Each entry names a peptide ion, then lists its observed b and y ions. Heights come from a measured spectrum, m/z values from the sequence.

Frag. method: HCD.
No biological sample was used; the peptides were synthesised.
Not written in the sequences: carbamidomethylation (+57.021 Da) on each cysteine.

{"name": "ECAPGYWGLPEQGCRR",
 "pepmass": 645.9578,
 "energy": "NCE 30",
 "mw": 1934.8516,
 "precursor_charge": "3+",
 "ms2": {"175.119": [1, "y1+"], "290.081": [7, "b2+"], "361.118": [3, "b3+"], "451.717": [4, "y7++"], "536.769": [12, "y9++"], "629.809": [21, "y10++"], "711.341": [7, "y11++"], "739.852": [20, "y12++"], "788.378": [100, "y13++"], "823.896": [28, "y14++"]}}

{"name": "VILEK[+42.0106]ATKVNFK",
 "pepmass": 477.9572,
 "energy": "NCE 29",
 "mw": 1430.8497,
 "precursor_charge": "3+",
 "ms2": {"147.113": [6, "y1+"], "213.160": [13, "b2+"], "294.181": [5, "y2+"], "408.224": [5, "y3+"], "489.293": [23, "y8++"], "507.293": [4, "y4+"], "553.814": [22, "y9++"], "610.356": [100, "y10++"], "635.388": [4, "y5+"], "666.898": [21, "y11++"], "736.435": [9, "y6+"], "807.472": [14, "y7+"], "977.578": [9, "y8+"], "1106.620": [3, "y9+"]}}

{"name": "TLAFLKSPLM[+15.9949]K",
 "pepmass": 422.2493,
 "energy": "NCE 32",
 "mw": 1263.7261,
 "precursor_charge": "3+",
 "ms2": {"147.113": [38, "y1+"], "215.139": [70, "b2+"], "252.646": [11, "y4++"], "286.176": [25, "b3+"], "294.148": [50, "y2+"], "360.210": [18, "y6++"], "407.232": [13, "y3+"], "416.752": [33, "y7++"], "490.286": [40, "y8++"], "504.285": [73, "y4+"], "525.804": [53, "y9++"], "591.317": [100, "y5+"], "719.412": [77, "y6+"], "832.496": [45, "y7+"], "979.565": [6, "y8+"]}}